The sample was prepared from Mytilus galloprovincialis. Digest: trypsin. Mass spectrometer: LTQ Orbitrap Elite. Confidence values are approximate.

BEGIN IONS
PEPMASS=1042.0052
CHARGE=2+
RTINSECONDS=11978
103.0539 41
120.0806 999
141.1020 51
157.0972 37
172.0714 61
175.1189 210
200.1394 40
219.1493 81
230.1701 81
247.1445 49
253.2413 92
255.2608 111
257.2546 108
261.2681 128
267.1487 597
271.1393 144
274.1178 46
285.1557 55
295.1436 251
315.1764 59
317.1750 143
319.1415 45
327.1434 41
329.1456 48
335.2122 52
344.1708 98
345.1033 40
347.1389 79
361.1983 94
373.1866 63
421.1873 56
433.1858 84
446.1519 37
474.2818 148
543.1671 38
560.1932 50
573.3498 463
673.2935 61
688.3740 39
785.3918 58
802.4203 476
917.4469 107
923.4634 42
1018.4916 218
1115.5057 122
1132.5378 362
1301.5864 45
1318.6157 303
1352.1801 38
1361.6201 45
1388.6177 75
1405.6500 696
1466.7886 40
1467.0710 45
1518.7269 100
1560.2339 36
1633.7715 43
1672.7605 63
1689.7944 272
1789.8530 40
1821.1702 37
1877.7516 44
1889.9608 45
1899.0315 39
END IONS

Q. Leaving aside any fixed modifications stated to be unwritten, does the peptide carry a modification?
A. Negative.

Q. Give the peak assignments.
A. 175.1189 is y1 +R; 361.1983 is y2 +W; 474.2818 is y3 +L; 573.3498 is y4 +V; 688.3740 is y5 +D; 802.4203 is y6 +N; 917.4469 is y7 +D; 1018.4916 is y8 +T; 1132.5378 is y9 +N; 1318.6157 is y10 +W; 1405.6500 is y11 +S; 1518.7269 is y12 +L; 1689.7944 is y14 +GN; 295.1436 is b2 +FF; 344.1708 is y2-NH3; 785.3918 is y6-NH3; 1115.5057 is y9-NH3; 1301.5864 is y10-NH3; 1388.6177 is y11-NH3; 1672.7605 is y14-NH3; 267.1487 is a2; 157.0972 is internal VG; 172.0714 is internal GN; 219.1493 is internal FV-CO; 247.1445 is internal FV; 271.1393 is internal VGN; 274.1178 is internal SW; 285.1557 is internal GNL; 329.1456 is internal NDV; 345.1033 is internal DND; 446.1519 is internal TDND; 120.0806 is immonium F

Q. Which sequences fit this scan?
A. FFVGNLSWNTDNDVLWR
ID confidence: 0.99

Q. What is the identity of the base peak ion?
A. The identity of the m/z 120.0806 peak is immonium F: the immonium ion of phenylalanine.

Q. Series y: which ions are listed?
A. y1, y2, y3, y4, y5, y6, y7, y8, y9, y10, y11, y12 and y14.